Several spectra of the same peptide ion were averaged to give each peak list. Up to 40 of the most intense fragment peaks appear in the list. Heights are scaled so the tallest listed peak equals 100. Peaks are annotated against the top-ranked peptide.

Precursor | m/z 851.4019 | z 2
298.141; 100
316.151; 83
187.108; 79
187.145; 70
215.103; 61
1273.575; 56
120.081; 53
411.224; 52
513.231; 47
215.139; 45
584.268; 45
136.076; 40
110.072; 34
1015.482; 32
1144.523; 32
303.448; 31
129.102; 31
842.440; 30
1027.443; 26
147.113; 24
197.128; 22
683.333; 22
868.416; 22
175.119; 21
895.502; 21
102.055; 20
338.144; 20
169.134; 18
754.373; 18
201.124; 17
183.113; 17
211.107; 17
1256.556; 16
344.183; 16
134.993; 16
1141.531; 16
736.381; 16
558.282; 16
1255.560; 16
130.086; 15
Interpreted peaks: y(4) (513.231), y(5) (584.268), y(6) (683.333), y(7) (754.373), y(8) (868.416), y(9) (1015.482), y(10) (1144.523), y(11) (1273.575), b(2) (215.103), b(3) (316.151), b(5) (558.282), y(11)-H2O (1255.560), y(11)-NH3 (1256.556), b(3)-H2O (298.141), b(4)-H2O (411.224), a(2) (187.108), int VT-H2O (183.113), int TI-CO (187.145), int TI-H2O (197.128), int VT (201.124), int TI (215.139), int AHE (338.144), int TIE (344.183), imm E (102.055), imm H (110.072), imm F (120.081)
Candidate sequences:
#1 DVTIEEFNAVAHELD (99%)
Elemental formula: C74H112N18O28
Matched intensity: 76%

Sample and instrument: Sampled organism(s): Escherichia coli. Fragmentation: HCD.